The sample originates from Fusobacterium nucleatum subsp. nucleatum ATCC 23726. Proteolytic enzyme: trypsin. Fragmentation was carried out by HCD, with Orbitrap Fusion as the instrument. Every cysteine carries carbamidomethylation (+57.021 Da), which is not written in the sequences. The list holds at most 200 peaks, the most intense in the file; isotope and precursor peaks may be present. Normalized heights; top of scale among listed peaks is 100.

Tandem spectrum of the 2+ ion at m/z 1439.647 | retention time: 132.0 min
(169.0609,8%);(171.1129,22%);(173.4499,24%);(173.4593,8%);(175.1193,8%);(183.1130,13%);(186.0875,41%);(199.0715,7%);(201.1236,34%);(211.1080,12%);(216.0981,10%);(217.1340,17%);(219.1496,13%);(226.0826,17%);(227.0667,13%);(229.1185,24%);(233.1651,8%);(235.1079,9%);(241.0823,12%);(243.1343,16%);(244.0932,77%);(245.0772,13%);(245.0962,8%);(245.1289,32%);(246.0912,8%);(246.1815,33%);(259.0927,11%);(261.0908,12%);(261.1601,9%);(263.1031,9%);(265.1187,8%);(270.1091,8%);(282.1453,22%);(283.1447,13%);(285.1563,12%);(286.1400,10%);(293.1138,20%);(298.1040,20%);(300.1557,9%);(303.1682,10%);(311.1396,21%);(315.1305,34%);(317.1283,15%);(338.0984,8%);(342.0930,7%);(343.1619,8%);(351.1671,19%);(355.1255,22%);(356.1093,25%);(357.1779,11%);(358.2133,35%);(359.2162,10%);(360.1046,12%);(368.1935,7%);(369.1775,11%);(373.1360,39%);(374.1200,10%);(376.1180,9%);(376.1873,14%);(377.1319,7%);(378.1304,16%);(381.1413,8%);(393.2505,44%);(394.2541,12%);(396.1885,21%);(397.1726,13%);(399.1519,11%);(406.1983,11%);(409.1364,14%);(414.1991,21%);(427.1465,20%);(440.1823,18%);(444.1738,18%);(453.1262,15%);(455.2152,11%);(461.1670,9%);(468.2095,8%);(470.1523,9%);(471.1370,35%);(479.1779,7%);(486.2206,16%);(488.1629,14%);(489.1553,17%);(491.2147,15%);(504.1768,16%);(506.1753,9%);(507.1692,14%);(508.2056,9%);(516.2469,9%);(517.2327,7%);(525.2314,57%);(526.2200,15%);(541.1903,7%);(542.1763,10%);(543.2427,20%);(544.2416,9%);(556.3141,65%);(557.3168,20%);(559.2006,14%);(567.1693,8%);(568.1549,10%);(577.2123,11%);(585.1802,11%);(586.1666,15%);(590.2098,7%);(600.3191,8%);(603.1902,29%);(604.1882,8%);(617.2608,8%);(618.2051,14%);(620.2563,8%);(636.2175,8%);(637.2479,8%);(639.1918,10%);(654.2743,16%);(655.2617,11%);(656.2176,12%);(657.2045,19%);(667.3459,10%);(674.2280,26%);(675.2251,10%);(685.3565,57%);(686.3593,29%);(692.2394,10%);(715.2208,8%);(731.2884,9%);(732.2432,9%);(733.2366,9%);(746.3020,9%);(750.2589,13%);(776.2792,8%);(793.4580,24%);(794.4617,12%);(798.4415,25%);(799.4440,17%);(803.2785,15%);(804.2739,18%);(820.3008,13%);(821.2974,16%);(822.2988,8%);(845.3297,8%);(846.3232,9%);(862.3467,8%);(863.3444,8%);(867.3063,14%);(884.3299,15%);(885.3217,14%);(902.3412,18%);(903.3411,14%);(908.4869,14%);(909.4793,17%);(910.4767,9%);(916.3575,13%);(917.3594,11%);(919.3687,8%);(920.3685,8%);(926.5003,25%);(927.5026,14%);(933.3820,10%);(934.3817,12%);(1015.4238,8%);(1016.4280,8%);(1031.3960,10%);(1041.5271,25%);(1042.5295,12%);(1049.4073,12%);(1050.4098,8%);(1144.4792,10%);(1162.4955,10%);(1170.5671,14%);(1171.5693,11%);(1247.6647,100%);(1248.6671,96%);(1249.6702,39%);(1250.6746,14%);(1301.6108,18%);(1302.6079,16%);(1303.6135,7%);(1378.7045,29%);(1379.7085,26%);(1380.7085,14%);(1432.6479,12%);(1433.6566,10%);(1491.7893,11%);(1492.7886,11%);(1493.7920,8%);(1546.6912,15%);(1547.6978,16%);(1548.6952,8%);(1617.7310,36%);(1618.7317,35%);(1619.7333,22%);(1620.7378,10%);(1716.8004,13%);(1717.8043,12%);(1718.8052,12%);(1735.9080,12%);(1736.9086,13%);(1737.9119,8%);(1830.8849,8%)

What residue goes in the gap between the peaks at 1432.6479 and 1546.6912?
Gap of 114.0433 observed, consistent with residue mass 114.0429 for asparagine (N).

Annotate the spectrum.
y(2) +VK (246.1815), y(3) +F (393.2505), y(4) +Y (556.3141), y(5) +E (685.3565), y(6) +I (798.4415), y(7) +Q (926.5003), y(8) +D (1041.5271), y(9) +E (1170.5671), y(10) +M (1301.6108), y(11) +M (1432.6479), y(12) +N (1546.6912), y(13) +A (1617.7310), y(14) +V (1716.8004), b(2) +EV (229.1185), b(3) +A (300.1557), b(4) +N (414.1991), b(5) +E (543.2427), b(8) +EDD (902.3412), b(9) +F (1049.4073), b(10) +L (1162.4955), y(5)-H2O (667.3459), y(7)-H2O (908.4869), y(7)-NH3 (909.4793), b(2)-H2O (211.1080), b(3)-H2O (282.1453), b(4)-H2O (396.1885), b(4)-NH3 (397.1726), b(5)-H2O (525.2314), b(5)-NH3 (526.2200), b(6)-H2O (654.2743), b(6)-NH3 (655.2617), b(8)-H2O (884.3299), b(9)-H2O (1031.3960), b(10)-H2O (1144.4792), a(2) (201.1236), int. VAN (285.1563), int. ANE (315.1305), int. ANM (317.1283), int. EDD-H2O (342.0930), int. NEE-H2O (355.1255), int. EED-H2O (356.1093), int. DQI (357.1779), int. EDD (360.1046), int. NEE (373.1360), int. EED (374.1200), int. MED (376.1180), int. DFL (376.1873), int. NMM (377.1319), int. DDF (378.1304), int. IEY (406.1983), int. EYF (440.1823), int. ANEE (444.1738), int. EDQI (486.2206), int. NEED (488.1629), int. DDFL (491.2147), int. MEDQ (504.1768), int. NMME (506.1753), int. EDDF (507.1692), y(3) M+1 (394.2541), b(5) M+1 (544.2416), y(4) M+1 (557.3168), y(5) M+1 (686.3593), y(6) M+1 (799.4440), b(8) M+1 (903.3411), y(7)-NH3 M+1 (910.4767), y(7) M+1 (927.5026), y(8) M+1 (1042.5295), b(9) M+1 (1050.4098), y(9) M+1 (1171.5693), y(10) M+1 (1302.6079), y(10) M+2 (1303.6135), y(11) M+1 (1433.6566), y(12) M+1 (1547.6978), y(12) M+2 (1548.6952), y(13) M+1 (1618.7317), y(13) M+2 (1619.7333), y(13) M+3 (1620.7378), y(14) M+1 (1717.8043), y(14) M+2 (1718.8052)

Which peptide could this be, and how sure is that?
EVANEEDDFLVANMMEDQIEYFVK (prob. 0.99)

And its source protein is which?
Ferritin-like protein (HMPREF0397_0956, D5RCM1), residues 111 to 134.

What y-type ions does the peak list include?
y2, y3, y4, y5, y6, y7, y8, y9, y10, y11, y12, y13 and y14.

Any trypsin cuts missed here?
Missed sites: 0.